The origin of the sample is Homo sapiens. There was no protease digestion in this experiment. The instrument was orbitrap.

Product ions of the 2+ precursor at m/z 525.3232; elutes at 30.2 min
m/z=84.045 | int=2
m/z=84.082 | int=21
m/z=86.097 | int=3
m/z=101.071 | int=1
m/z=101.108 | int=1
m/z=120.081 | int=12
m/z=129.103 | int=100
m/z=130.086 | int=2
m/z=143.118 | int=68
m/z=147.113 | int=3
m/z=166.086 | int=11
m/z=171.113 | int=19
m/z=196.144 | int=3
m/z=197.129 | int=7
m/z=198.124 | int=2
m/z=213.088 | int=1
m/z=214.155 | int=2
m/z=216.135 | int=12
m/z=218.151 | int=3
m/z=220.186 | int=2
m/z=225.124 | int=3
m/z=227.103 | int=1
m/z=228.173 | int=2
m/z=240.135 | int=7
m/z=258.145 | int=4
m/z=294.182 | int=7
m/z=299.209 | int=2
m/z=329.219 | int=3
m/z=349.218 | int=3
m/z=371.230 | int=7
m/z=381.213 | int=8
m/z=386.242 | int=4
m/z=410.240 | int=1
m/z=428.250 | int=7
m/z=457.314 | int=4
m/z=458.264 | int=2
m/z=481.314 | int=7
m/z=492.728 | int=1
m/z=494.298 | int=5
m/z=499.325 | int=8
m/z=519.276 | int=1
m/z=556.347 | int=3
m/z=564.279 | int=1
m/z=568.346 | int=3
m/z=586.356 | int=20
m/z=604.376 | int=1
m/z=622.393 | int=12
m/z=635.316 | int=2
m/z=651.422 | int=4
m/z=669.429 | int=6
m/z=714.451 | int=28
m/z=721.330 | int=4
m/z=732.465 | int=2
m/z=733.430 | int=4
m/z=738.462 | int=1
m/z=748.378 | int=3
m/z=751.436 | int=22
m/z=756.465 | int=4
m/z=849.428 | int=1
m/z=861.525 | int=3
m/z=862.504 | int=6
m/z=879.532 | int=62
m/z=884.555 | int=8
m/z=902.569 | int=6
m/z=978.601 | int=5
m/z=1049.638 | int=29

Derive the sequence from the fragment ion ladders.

With a charge of 2+, the precursor at m/z 525.3232 amounts to 1048.632 Da as a neutral molecule.

Stepping through the y ions from the C-terminus, beginning from water plus a proton (19.018):
y1 166.086: +147.068 = F
y2 294.182: +128.096 = K
y3 381.213: +87.031 = S
y4 494.298: +113.085 = L/I
y5 622.393: +128.095 = K
y6 751.436: +129.043 = E
y7 879.532: +128.096 = K
y8 978.601: +99.069 = V
From the final y ion to the full peptide (MH+): 71.04 = A

b ladder (N-terminus first), start = proton (1.007):
b2 171.113: +170.106 = possibly A + V, or G + L/I (order not shown)
b3 299.209: +128.096 = K
b4 428.250: +129.041 = E
b5 556.347: +128.097 = K
b6 669.429: +113.082 = L/I
b7 756.465: +87.036 = S
b8 884.555: +128.090 = K
From the last b ion to the whole peptide (MH+, less water): 147.07 = F

The match is AVKEKISKF (calculated mass 1048.628 Da). The mass differences alone cannot distinguish L from I.

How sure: 99%
Explained peaks: 84.05 imm. E-H2O, 84.08 imm. K-NH3, 86.10 imm. L/I, 101.11 imm. K, 120.08 imm. F, 143.12 a2, 166.09 y1, 171.11 b2, 198.12 int. SK-H2O, 216.14 int. SK, 228.17 int. VK, 240.14 int. KE-H2O, 258.15 int. KE, 294.18 y2, 299.21 b3, 329.22 int. KIS, 371.23 int. EKI, 381.21 y3, 386.24 int. KEK, 410.24 b4-H2O, 428.25 b4, 457.31 int. KISK, 458.26 int. EKIS, 494.30 y4, 499.33 int. KEKI, 556.35 b5, 622.39 y5, 651.42 b6-H2O, 669.43 b6, 733.43 y6-H2O, 751.44 y6, 756.47 b7, 861.53 y7-H2O, 862.50 y7-NH3, 879.53 y7, 884.56 b8, 978.60 y8, 1049.64 precursor